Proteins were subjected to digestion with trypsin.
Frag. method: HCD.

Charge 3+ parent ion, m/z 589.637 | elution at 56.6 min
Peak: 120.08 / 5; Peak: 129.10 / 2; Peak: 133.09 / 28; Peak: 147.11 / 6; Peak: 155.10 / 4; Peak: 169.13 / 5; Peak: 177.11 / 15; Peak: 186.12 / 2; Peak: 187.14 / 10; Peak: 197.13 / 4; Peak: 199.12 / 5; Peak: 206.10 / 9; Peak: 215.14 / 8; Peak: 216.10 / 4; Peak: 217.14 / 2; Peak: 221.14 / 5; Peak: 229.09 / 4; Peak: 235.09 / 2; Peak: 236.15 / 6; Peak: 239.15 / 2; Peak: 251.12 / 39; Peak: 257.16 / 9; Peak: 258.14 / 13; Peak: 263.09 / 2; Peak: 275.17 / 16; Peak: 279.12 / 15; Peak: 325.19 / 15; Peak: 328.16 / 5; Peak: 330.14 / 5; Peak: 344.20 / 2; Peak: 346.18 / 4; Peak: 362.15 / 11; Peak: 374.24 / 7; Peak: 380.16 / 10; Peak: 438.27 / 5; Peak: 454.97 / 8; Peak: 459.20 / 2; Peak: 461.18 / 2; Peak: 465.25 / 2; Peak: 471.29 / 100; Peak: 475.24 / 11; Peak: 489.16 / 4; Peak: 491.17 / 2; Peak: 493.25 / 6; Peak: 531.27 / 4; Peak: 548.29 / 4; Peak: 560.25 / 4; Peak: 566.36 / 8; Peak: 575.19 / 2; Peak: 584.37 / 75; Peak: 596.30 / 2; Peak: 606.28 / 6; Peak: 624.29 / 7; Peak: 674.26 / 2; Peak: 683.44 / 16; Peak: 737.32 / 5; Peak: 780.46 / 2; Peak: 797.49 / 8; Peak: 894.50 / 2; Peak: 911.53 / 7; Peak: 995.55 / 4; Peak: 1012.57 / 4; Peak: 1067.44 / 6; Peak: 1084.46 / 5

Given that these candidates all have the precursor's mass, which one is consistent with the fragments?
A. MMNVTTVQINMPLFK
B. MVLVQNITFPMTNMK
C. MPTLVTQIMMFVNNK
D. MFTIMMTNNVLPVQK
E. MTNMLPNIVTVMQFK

MFTIMMTNNVLPVQK, listed as D. Ion matches (b and y): 2 for A, 4 for B, 1 for C, 15 for D and 1 for E.

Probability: 0.99
Fragment ions: 120.08 [F immonium], 129.10 [y1-H2O], 147.11 [y1], 169.13 [internal-PV-CO], 187.14 [internal-TI-CO], 197.13 [internal-PV], 215.14 [internal-TI], 216.10 [internal-TN], 229.09 [internal-NN], 235.09 [internal-MM-CO], 236.15 [y4^2], 251.12 [a2], 257.16 [y2-H2O], 258.14 [y2-NH3], 263.09 [internal-MM], 275.17 [y2], 279.12 [b2], 325.19 [internal-PVQ], 328.16 [internal-NNV], 330.14 [internal-TNN], 346.18 [internal-TIM], 362.15 [b3-H2O], 374.24 [y3], 380.16 [b3], 438.27 [internal-LPVQ], 461.18 [internal-MTNN], 465.25 [a4], 471.29 [y4], 475.24 [b4-H2O], 493.25 [b4], 584.37 [y5], 606.28 [b5-H2O], 624.29 [b5], 683.44 [y6], 737.32 [b6-H2O], 780.46 [y7-NH3], 797.49 [y7], 894.50 [y8-NH3], 911.53 [y8], 995.55 [y9-NH3], 1012.57 [y9], 1067.44 [b9-NH3], 1084.46 [b9]